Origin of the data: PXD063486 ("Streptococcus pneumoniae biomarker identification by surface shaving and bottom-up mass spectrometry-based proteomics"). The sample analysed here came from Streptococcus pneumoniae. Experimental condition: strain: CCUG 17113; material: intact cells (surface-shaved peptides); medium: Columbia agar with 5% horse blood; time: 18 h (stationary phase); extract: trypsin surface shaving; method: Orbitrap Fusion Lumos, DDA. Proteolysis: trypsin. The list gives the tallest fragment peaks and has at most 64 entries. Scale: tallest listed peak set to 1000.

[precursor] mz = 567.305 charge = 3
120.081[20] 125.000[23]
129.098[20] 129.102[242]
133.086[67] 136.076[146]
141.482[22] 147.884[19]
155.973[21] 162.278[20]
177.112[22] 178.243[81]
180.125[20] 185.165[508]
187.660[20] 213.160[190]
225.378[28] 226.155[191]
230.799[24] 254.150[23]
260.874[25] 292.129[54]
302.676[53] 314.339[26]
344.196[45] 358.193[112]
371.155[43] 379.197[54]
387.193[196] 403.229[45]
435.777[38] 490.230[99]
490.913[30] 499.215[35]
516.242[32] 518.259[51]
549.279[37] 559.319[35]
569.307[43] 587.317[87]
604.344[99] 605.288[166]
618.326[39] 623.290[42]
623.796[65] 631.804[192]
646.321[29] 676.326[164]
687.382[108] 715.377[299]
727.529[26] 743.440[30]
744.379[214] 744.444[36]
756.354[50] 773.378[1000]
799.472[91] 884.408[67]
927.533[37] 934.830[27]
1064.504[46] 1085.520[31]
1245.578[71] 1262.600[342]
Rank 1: VLPKPTYQPASDQQK
Certainty: 50%
Alternative assignments: VIPKPTYQPASDQQK - 50%
I/L variants: identical fragment masses.
Measured neutral mass: 1698.893 Da
Labelled peaks (first sequence): 403.229 [y(3)], 518.259 [y(4)], 605.288 [y(5)], 676.326 [y(6)], 773.378 [y(7)], 387.193 [y(7)++], 1064.504 [y(9)], 1262.600 [y(11)], 631.804 [y(11)++], 744.379 [y(13)++], 213.160 [b(2)], 799.472 [b(7)], 927.533 [b(8)], 129.102 [y(1)-H2O], 756.354 [y(7)-NH3], 884.408 [y(8)-NH3], 1245.578 [y(11)-NH3], 623.290 [y(11)-NH3++], 185.165 [a(2)], 226.155 [internal-PK], 292.129 [internal-YQ], 371.155 [internal-PASD], 490.230 [internal-PTYQ], 499.215 [internal-PASDQ], 587.317 [internal-PKPTY], 715.377 [internal-PKPTYQ], 136.076 [Imm-Y]